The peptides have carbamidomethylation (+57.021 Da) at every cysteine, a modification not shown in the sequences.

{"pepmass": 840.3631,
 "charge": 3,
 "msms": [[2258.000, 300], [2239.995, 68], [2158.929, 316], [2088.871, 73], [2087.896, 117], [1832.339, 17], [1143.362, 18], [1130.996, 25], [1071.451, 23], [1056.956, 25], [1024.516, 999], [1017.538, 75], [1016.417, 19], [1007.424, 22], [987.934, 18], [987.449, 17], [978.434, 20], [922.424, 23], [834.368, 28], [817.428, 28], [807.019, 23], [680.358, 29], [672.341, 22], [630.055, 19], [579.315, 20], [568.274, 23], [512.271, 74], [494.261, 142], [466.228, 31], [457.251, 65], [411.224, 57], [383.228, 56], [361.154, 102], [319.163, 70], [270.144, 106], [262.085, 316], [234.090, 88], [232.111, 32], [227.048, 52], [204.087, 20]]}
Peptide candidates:
1) TCVADESAENCDKSLHTLFGDK, carrying a sodium ion in place of a proton (+21.982 Da) at an undetermined site: low, 40%
Neutral mass: 2518.067 Da
Annotated peaks: y3+ (319.163); y4+ (466.228); y5+ (579.315); y6+ (680.358); y7+ (817.428); y9+ (1017.538); y16++ (922.424); y18+ (2087.896); y19+ (2158.929); y20+ (2258.000); b2+ (262.085); b3+ (361.154); y17-NH3++ (978.434); y19-NH3++ (1071.451); y20-H2O+ (2239.995); a2+ (234.090); parent-H2O+++ (834.368)

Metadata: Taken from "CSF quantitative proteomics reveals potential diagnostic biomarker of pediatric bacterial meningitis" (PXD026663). The sample derives from Homo sapiens. Sample conditions: material: cerebrospinal fluid. The proteins were cleaved with trypsin. The instrument was Q Exactive. Fragment m/z values are singly charged equivalents where a charge could be assigned, and as recorded otherwise.